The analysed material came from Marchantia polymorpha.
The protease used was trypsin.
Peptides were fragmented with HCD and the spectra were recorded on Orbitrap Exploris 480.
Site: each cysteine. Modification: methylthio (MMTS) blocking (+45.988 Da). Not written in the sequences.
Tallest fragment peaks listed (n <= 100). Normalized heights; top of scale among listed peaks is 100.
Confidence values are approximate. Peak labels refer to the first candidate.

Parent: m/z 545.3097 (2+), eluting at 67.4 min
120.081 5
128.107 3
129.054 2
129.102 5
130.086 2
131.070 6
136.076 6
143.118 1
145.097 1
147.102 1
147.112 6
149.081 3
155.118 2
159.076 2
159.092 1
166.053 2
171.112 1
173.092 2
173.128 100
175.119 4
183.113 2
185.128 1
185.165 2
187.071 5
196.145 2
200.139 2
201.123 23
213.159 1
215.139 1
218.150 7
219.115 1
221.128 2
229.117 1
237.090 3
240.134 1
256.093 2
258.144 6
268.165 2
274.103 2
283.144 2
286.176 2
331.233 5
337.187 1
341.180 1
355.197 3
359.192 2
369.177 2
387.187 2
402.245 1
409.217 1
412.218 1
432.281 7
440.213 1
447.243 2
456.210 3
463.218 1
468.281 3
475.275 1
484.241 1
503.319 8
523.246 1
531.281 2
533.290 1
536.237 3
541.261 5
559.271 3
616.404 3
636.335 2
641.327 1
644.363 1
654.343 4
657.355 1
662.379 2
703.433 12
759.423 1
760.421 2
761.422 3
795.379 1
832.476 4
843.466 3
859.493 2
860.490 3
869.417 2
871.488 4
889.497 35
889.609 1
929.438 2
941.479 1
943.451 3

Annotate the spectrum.
129.102	y(1)-H2O
130.086	y(1)-NH3
143.118	int. LG-CO
145.097	int. AT-CO
147.112	y(1)
159.076	int. GE-CO
171.112	int. LG
173.092	int. AT
173.128	a(2)
183.113	b(2)-H2O
185.128	int. IA
187.071	int. GE
200.139	y(2)-H2O
201.123	b(2)
215.139	int. TI
218.150	y(2)
240.134	b(3)-H2O
256.093	int. GES-H2O
258.144	b(3)
268.165	int. IAT-H2O
274.103	int. GES
286.176	int. IAT
331.233	y(3)
359.192	a(4)
369.177	b(4)-H2O
387.187	b(4)
432.281	y(4)
456.210	b(5)-H2O
503.319	y(5)
616.404	y(6)
703.433	y(7)
832.476	y(8)
871.488	y(9)-H2O
889.497	y(9)

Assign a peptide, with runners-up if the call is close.
SLGESIATIAK, probable, 90%; alternatively TVGPLRSFGR, outside chance, 5%
More than one sequence is compatible with the scan.

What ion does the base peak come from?
The m/z 173.128 peak is a(2), meaning the first 2 residues (SL), charge 1+, minus CO.

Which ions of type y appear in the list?
y1, y2, y3, y4, y5, y6, y7, y8 and y9.

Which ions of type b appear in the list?
b2, b3 and b4.

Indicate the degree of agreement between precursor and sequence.
Error in ppm: -2.7 (calculated m/z 545.3111).